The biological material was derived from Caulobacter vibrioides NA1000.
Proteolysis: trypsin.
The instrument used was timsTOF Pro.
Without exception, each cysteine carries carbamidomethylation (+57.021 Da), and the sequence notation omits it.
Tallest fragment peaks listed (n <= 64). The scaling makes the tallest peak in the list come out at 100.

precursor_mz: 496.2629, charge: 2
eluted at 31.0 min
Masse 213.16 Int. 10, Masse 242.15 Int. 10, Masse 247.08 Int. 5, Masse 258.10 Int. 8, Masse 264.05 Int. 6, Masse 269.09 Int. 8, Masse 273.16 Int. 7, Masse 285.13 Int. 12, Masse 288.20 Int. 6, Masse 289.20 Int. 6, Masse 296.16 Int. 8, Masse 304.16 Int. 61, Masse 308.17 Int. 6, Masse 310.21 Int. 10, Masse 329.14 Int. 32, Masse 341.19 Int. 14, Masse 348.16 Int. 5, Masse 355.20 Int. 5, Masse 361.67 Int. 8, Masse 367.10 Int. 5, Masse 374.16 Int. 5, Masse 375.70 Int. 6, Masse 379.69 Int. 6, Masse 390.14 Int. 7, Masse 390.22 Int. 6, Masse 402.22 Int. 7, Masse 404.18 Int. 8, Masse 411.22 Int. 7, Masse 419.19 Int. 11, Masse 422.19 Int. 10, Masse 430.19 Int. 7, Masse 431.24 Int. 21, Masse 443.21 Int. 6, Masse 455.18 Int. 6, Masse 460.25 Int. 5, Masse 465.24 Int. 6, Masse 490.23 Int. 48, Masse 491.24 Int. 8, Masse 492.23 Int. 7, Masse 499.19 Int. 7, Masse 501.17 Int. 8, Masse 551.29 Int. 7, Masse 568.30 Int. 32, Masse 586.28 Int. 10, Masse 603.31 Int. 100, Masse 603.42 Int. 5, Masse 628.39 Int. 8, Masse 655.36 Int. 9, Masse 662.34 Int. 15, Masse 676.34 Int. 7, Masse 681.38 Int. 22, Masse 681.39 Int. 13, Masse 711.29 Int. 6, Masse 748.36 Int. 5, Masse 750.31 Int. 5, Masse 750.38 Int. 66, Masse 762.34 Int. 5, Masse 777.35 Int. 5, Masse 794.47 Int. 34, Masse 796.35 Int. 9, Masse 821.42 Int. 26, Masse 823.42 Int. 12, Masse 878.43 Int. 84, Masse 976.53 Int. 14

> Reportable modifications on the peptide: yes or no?
No, none.

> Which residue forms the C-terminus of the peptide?
Residue: arginine (R).

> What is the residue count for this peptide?
Length: 9 residues.

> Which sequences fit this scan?
IGAFLADER (confidence 0.99)

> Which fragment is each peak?
304.16 [y2], 419.19 [y3], 490.23 [y4], 603.31 [y5], 750.38 [y6], 375.70 [y6²⁺], 821.42 [y7], 411.22 [y7²⁺], 878.43 [y8], 242.15 [b3], 586.28 [y5-NH3]

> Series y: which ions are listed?
y2, y3, y4, y5, y6, y7 and y8.

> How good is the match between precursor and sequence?
Error in ppm: -2.2 (calculated m/z 496.2640).